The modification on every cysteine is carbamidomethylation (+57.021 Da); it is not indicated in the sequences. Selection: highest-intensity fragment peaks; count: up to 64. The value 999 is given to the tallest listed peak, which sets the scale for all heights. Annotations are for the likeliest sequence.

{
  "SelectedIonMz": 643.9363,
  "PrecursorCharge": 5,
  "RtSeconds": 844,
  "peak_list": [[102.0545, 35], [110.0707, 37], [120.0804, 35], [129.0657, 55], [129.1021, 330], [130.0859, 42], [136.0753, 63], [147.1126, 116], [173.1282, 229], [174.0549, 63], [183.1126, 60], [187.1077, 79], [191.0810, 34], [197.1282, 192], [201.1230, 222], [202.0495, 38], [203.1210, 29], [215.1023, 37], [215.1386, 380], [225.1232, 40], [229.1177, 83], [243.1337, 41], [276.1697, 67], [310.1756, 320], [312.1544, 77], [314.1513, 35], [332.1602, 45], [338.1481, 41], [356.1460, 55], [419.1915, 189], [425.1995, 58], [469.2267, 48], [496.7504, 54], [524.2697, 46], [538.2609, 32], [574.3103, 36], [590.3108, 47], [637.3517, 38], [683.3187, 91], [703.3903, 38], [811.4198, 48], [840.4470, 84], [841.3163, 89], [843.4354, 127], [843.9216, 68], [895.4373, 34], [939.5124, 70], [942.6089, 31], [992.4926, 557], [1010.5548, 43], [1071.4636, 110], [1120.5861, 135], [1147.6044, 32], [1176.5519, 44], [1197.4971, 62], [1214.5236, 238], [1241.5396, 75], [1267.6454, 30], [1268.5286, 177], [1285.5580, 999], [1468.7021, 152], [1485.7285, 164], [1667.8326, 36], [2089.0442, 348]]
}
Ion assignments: 102.0545 [a1], 110.0707 [Imm-H], 201.1230 [a2], 229.1177 [b2], 574.3103 [y10(2+)], 590.3108 [y5], 703.3903 [y6], 840.4470 [y7], 939.5124 [y8], 1010.5548 [y9], 1147.6044 [y10], 2089.0442 [y19]
Top hit: EVLDVAAGMIKPGVTTEEIDHAVHLACIAR
Confidence in the match: high
Could also be: none close
Matched intensity: 15%; Observed mass: 3214.645 Da; Residues whose order the peaks leave open: E1-V2, L3-K11, P12-D20, A26-R30

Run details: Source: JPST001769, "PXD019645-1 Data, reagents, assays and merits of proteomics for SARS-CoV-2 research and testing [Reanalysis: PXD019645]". enzyme=trypsin. The instrument was Orbitrap Fusion Lumos.